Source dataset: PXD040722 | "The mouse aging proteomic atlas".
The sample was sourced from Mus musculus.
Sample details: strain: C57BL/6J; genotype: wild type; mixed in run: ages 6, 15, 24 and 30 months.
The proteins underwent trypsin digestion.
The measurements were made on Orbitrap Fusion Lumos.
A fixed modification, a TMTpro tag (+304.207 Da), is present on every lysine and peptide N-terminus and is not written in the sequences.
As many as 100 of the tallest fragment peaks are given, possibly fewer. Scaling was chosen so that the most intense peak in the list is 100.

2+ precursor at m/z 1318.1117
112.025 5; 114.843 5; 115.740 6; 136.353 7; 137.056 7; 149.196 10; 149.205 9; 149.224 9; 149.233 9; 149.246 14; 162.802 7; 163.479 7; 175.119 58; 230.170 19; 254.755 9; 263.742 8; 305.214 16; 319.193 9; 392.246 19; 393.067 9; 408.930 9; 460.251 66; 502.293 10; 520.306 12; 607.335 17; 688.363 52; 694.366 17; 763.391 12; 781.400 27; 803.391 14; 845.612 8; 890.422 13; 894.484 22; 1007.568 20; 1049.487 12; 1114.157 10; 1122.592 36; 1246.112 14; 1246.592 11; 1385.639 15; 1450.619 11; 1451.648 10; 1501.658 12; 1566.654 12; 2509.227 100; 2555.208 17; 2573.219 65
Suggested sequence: SQSSSLLDM(+15.99)GNM(+15.99)SASDLDVADR (confidence 0.99)
Modified residues: oxidation on M9 and oxidation on M12
Elemental formula: C98[13C]7H176N28[15N]2O44S2
Theoretical neutral mass: 2634.2074 Da
Precursor mass error: +0.6 ppm
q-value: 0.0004
Protein: Exocyst complex component 1 (Exoc1, Q8R3S6)
Position in protein: 487-508
Taxon: Mus musculus
Measured neutral mass: 2634.209 Da
Residues the ladder does not order: M9-A14, L17-D18, V19-D21
Fragment assignments:
460.25: y4
175.12: y1
688.36: y6
1122.59: b8
781.40: b5
894.48: b6
1007.57: b7
392.25: b1
694.37: b4
607.34: b3
305.21: cleaved tag
803.39: y7
890.42: y8
763.39: b5-H2O
520.31: b2
502.29: b2-H2O